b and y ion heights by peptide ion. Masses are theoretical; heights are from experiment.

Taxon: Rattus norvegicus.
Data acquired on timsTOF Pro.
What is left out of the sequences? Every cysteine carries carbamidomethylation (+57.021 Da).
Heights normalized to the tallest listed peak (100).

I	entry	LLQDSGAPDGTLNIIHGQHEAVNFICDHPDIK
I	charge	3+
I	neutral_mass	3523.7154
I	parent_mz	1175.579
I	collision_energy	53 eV
          MZ    rel. int.        label
     227.175           37           b2
     260.197           33           y2
     355.234           49           b3
     375.224           26           y3
     470.261           21           b4
     472.277           48           y4
     557.293           82           b5
     609.336           41           y5
     614.314           21           b6
     685.352          100           b7
     724.362           23           y6
     782.404           21           b8
     847.901           39      y14(2+)
     884.393           30           y7
     897.431           17           b9
     911.931           13      y15(2+)
     940.441           19      y16(2+)
     954.453           14          b10
     984.500           18      b19(2+)
     997.477           12           y8
    1008.971           27      y17(2+)
    1049.022           18      b20(2+)
    1055.500           19          b11
    1065.513           16      y18(2+)
    1084.540           15      b21(2+)
    1122.055           31      y19(2+)
    1134.074           20      b22(2+)
    1144.546           20           y9
    1179.076           17      y20(2+)
    1258.589           20          y10
    1314.653           16      y23(2+)
    1395.711           23          b14
    1420.693           48      y25(2+)
    1428.694           20          y12
    1458.701           22      b27(2+)
    1484.722           34      y27(2+)
    1527.230           16      b28(2+)
    1528.238           31      y28(2+)
    1557.737           13          y13
    1585.752           29      y29(2+)
    1633.270           24      b30(2+)
    1649.781            4      y30(2+)
    1689.812            7      b31(2+)

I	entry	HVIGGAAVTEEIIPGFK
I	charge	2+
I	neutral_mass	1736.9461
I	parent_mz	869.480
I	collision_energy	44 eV
          MZ    rel. int.        label
     237.135           38           b2
     294.181           16           y2
     350.219           10           b3
     351.203           17           y3
     407.240           12           b4
     448.255          100           y4
     464.262           11           b5
     535.299           18           b6
     561.340           16           y5
     606.336           25           b7
     674.424           12           y6
     705.404           14           b8
     803.466            4           y7
     806.452           17           b9
     932.509           13           y8
     935.495            9          b10
    1033.556            9           y9
    1064.537            8          b11
    1132.625           12          y10
    1177.621            9          b12
    1203.662           16          y11
    1274.699            8          y12
    1290.705           12          b13
    1331.721            7          y13
    1388.742            2          y14
    1444.779            6          b15
    1501.826           16          y15

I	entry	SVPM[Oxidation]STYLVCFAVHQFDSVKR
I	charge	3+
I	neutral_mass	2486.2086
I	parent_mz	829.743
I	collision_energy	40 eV
          MZ    rel. int.        label
     508.767           60       y8(2+)
     604.341            9           y5
     667.354           67      y11(2+)
     747.370          100      y12(2+)
     751.410           54           y6
     796.904           69      y13(2+)
     853.446           95      y14(2+)
     879.468           38           y7
     934.977           72      y15(2+)
     985.501           58      y16(2+)
    1016.527           25           y8
    1029.017           57      y17(2+)
    1151.061           67      y19(2+)
    1186.633           29          y10
    1592.800           35          y13

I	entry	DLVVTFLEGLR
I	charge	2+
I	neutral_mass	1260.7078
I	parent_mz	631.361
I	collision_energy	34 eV
          MZ    rel. int.        label
     229.118           49           b2
     328.187           41           b3
     345.224           31           y3
     427.255           41           b4
     474.267           39           y4
     528.303           28           b5
     587.351           34           y5
     734.420           35           y6
     835.467          100           y7
     934.536           50           y8
    1033.604           41           y9

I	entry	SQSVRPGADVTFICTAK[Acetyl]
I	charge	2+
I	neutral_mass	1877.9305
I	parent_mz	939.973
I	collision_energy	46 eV
          MZ    rel. int.        label
     260.160           90           y2
     303.130           74           b3
     361.208           60           y3
     402.198           77           b4
     521.239           97           y4
     558.299           84           b5
     634.323           66           y5
     712.374           30           b7
     781.391           34           y6
     783.411          100           b8
     882.439           23           y7
     898.438           72           b9
     981.507           42           y8
     997.506           47          b10
    1098.554           38          b11
    1245.622           63          b12
    1321.646           50          y12
    1358.706           36          b13
    1477.747           60          y13
    1518.737           19          b14
    1619.785            8          b15
    1663.847           74          y15